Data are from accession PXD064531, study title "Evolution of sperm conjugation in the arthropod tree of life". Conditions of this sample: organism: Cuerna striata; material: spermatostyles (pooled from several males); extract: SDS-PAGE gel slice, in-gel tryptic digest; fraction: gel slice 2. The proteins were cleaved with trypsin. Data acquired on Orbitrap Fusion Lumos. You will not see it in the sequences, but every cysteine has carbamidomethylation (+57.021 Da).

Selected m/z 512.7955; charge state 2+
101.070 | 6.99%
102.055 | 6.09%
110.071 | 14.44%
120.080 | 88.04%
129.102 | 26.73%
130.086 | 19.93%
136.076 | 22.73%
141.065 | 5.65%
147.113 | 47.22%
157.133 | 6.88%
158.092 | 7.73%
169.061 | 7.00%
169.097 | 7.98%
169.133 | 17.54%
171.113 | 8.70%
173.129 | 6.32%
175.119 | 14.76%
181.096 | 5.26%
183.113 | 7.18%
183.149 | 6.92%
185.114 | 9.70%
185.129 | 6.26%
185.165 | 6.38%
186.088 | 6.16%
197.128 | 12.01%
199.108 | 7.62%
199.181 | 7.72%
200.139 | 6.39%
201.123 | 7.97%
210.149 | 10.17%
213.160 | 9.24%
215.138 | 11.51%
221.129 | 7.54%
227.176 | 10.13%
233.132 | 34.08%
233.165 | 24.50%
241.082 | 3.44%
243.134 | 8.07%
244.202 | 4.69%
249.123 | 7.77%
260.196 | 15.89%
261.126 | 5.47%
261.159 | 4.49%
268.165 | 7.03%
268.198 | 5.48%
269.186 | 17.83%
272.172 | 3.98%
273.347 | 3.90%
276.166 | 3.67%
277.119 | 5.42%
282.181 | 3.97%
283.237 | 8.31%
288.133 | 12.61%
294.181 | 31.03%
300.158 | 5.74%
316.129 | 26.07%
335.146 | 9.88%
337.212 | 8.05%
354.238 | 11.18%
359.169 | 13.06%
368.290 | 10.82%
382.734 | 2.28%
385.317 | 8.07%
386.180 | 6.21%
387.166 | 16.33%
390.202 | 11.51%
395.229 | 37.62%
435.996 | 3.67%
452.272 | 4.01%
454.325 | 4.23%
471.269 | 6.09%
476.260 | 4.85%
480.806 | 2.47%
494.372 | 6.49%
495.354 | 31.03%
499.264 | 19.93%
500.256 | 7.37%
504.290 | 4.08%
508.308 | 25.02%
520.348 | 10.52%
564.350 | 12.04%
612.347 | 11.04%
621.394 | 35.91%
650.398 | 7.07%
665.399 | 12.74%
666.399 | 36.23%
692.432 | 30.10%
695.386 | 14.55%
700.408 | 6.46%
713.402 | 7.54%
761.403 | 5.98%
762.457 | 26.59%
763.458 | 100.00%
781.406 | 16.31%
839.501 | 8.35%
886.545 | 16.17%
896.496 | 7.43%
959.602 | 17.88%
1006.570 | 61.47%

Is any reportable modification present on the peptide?
Negative.

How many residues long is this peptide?
It has 9 residues.

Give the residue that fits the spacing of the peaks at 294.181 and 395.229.
The interval measures 101.048 and matches threonine (T), residue mass 101.048.

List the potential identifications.
QGFALITFK (confidence 0.99)

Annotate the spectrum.
a1 (101.070); imm(F) (120.080); y1-H2O (129.102); y1-NH3 (130.086); y1 (147.113); a2 (158.092); b2-NH3 (169.061); b2 (186.088); y2 (294.181); b3-NH3 (316.129); b4-H2O (386.180); b4-NH3 (387.166); y3 (395.229); b5-H2O (499.264); b5-NH3 (500.256); y4 (508.308); b6-H2O (612.347); y5 (621.394); y6 (692.432); b7-H2O (713.402); y7 (839.501)